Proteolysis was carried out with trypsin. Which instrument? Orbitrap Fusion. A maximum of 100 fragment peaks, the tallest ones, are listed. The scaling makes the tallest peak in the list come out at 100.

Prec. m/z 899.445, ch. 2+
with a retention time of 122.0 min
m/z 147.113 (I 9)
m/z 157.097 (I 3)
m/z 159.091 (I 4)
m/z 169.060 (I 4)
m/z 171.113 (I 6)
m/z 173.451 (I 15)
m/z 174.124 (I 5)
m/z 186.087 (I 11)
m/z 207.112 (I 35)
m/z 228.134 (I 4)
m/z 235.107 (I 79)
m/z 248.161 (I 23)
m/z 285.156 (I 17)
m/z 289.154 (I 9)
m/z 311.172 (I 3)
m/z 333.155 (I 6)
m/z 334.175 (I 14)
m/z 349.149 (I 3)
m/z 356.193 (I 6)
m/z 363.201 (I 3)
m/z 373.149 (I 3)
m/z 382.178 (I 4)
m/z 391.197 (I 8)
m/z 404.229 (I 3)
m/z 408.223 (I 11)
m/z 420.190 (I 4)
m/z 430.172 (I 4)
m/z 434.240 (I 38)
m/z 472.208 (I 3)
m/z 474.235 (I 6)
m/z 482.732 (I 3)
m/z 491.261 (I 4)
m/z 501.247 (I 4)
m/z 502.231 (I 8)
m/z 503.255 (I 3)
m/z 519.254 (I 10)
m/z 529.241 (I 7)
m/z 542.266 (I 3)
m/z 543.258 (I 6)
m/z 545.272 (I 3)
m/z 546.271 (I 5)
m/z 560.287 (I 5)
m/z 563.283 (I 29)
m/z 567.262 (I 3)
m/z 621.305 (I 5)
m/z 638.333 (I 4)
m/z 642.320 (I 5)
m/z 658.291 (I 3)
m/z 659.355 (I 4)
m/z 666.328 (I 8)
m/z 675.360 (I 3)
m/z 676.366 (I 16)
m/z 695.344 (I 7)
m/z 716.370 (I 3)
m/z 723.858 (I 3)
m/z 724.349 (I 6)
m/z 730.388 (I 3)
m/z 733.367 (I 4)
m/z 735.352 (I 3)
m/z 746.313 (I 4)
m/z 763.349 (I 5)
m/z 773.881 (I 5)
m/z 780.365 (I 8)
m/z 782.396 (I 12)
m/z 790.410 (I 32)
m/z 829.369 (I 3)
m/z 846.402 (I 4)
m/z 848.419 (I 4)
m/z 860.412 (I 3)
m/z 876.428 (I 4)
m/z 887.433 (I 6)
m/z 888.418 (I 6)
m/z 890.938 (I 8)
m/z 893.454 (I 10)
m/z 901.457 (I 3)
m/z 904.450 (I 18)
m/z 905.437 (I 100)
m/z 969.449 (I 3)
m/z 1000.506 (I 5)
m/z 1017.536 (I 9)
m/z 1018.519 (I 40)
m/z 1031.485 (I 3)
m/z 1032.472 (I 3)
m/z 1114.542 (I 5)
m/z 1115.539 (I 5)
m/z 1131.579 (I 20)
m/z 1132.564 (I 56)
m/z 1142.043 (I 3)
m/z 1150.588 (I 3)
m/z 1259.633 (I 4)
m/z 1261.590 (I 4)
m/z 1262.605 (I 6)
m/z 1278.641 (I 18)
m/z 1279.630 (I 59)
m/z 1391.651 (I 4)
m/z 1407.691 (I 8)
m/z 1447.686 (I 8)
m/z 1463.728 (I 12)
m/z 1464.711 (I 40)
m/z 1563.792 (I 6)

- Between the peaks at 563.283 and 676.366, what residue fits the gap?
  Delta = 113.083; match: leucine or isoleucine (L/I) (residue mass 113.084).

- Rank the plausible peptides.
  1. YAVGQFNIN[Deamidated]NLEWTK (confidence 95%)

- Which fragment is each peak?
  905.437 y7, 235.107 b2, 1279.630 y10, 1132.564 y9, 1464.711 y12, 1018.519 y8, 434.240 y3, 207.112 a2, 790.410 y6, 563.283 y4, 248.161 y2, 285.156 internal VGQ, 676.366 y5, 334.175 b3, 782.396 y13 2+, 186.087 internal GQ, 519.254 b5, 893.454 b8, 147.113 y1, 666.328 b6, 1407.691 y11, 890.938 precursor-NH3 2+, 391.197 b4, 1447.686 y12-NH3, 780.365 b7, 502.231 b5-NH3, 695.344 y11-H2O 2+, 724.349 y12-NH3 2+, 887.433 y7-H2O, 543.258 internal NLEW, 356.193 internal AVGQ, 1563.792 y13, 1262.605 y10-NH3, 333.155 internal GQF, 171.113 internal AV, 888.418 y7-NH3, 1115.539 y9-NH3, 1000.506 y8-H2O, 773.881 y13-NH3 2+, 763.349 b7-NH3, 1114.542 y9-H2O, 876.428 b8-NH3, 491.261 a5, 228.134 internal NI, 159.091 Imm-W, 638.333 a6, 501.247 b5-H2O, 545.272 y4-H2O, 723.858 y12-H2O 2+, 363.201 a4, 157.097 internal VG